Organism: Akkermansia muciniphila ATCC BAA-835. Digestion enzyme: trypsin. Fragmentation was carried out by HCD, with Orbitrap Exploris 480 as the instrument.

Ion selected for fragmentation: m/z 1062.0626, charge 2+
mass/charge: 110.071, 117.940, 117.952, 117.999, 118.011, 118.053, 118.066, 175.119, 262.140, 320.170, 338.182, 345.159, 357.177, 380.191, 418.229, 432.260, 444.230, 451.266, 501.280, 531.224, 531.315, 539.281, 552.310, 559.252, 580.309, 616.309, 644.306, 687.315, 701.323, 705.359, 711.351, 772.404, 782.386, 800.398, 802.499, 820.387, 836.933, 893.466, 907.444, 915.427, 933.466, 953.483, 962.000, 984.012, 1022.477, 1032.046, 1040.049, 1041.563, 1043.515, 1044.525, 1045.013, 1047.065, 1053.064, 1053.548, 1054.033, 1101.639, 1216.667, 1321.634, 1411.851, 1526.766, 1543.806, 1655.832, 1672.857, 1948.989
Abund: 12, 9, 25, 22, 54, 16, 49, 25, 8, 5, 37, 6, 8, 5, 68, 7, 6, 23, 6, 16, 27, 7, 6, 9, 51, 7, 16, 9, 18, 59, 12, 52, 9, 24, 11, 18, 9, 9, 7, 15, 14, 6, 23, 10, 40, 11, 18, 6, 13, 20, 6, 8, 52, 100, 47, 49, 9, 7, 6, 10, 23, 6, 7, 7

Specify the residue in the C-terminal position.
R, that is, arginine.

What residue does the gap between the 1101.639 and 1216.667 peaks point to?
The difference is 115.028, which corresponds to aspartate (D), residue mass 115.027.

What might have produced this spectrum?
SLHIEPTEDAVETLRKER
Assignment confidence: 0.98

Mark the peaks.
110.071 → Imm-H
175.119 → y1
320.170 → b3-H2O
338.182 → b3
380.191 → internal-HIE
432.260 → y3
451.266 → b4
552.310 → a5
580.309 → b5
772.404 → y13++
802.499 → y6
836.933 → y14++
893.466 → y15++
907.444 → b8
953.483 → y16-NH3++
962.000 → y16++
1022.477 → b9
1053.064 → parent-H2O++
1053.548 → parent-NH3++
1101.639 → y9
1216.667 → y10
1321.634 → b12
1526.766 → y13-NH3
1543.806 → y13
1655.832 → y14-NH3
1672.857 → y14
1948.989 → b17

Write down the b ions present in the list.
b3, b4, b5, b8, b9, b12 and b17.